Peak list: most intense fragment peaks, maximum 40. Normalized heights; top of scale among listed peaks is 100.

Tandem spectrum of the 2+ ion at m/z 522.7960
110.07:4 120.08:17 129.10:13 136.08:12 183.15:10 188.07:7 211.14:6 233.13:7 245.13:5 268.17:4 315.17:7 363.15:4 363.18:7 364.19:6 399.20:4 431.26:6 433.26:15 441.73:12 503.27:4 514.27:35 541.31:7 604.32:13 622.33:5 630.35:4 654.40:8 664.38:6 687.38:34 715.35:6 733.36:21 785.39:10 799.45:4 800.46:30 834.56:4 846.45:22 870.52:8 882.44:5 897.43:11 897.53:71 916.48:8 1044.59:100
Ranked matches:
1. FPLGAQKGVGA: 0.99
Molecular formula: C48H77N13O13 | Calculated monoisotopic mass: 1043.5764 Da | Backbone bonds with an ion: 5 of 10 | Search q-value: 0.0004 | Stretches of unproven order: F1-P2, A5-Q6, K7-G8, V9-A11
Peak labels: 120.08 [F immonium], 245.13 [b2], 268.17 [int PLG], 431.26 [y5], 630.35 [y7], 687.38 [y8], 799.45 [b8], 800.46 [y9], 1044.59 [prec]

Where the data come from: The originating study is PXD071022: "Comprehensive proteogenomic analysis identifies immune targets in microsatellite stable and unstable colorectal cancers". The origin of the sample is Homo sapiens. Sample details: material: primary tumor tissue (colon); clinical group: colorectal adenocarcinoma; extract: HLA class I peptides (W6/32 immunoprecipitation). A protease was not used on the sample before the peptides were measured. The mass spectrometer used for acquisition was Orbitrap Ascend.